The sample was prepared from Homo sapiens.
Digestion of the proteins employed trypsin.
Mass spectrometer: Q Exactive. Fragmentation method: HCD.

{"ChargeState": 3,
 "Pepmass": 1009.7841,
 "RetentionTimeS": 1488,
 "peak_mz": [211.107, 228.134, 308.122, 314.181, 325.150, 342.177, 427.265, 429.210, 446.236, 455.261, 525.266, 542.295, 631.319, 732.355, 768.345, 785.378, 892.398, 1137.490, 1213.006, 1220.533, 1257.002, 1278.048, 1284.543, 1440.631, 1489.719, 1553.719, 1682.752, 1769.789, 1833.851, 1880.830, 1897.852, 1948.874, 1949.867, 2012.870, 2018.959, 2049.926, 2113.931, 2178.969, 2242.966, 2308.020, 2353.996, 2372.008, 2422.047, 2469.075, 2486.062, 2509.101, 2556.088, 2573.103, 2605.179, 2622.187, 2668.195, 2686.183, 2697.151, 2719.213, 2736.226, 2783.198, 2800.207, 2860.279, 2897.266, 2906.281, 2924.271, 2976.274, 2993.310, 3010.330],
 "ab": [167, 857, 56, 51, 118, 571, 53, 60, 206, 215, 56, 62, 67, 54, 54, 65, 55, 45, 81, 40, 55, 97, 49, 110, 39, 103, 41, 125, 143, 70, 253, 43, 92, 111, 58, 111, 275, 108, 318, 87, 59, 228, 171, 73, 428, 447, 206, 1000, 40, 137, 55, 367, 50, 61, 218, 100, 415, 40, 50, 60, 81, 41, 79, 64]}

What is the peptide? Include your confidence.
NLNLSNEETDQSEIRM[Oxidation]SGTC[Carbamidomethyl]TGQPSSR [99%]

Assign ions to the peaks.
[(211.107, "b2-17"), (228.134, "b2"), (314.181, "a3"), (325.150, "b3-17"), (342.177, "b3"), (427.265, "a4"), (429.210, "y4-17"), (446.236, "y4"), (455.261, "b4"), (525.266, "b5-17"), (542.295, "b5"), (631.319, "y6"), (732.355, "y7"), (768.345, "b7-17"), (785.378, "b7"), (892.398, "y8"), (1137.490, "y11"), (1220.533, "y12-64"), (1278.048, "y23-18(2+)"), (1284.543, "y12"), (1440.631, "y13"), (1489.719, "y14-64"), (1553.719, "y14"), (1682.752, "y15"), (1769.789, "y16"), (1833.851, "y17-64"), (1880.830, "y17-17"), (1897.852, "y17"), (1948.874, "y18-64"), (1949.867, "y18-64 iso1"), (2012.870, "y18"), (2049.926, "y19-64"), (2113.931, "y19"), (2178.969, "y20-64"), (2242.966, "y20"), (2308.020, "y21-64"), (2353.996, "y21-18"), (2372.008, "y21"), (2422.047, "y22-64"), (2486.062, "y22"), (2556.088, "y23-17"), (2573.103, "y23"), (2668.195, "y24-18"), (2686.183, "y24"), (2736.226, "y25-64"), (2783.198, "y25-17"), (2800.207, "y25")]

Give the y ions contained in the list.
y4, y6, y7, y8, y11, y12, y13, y14, y15, y16, y17, y18, y19, y20, y21, y22, y23, y24 and y25.

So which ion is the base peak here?
m/z: 2573.103 | Ion: y23 | Description: the last 23 residues (SNEETDQSEIRMSGTCTGQPSSR), charge 1+

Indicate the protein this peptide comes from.
Partner and localizer of BRCA2 (PALB2, Q86YC2), residues 450 to 476.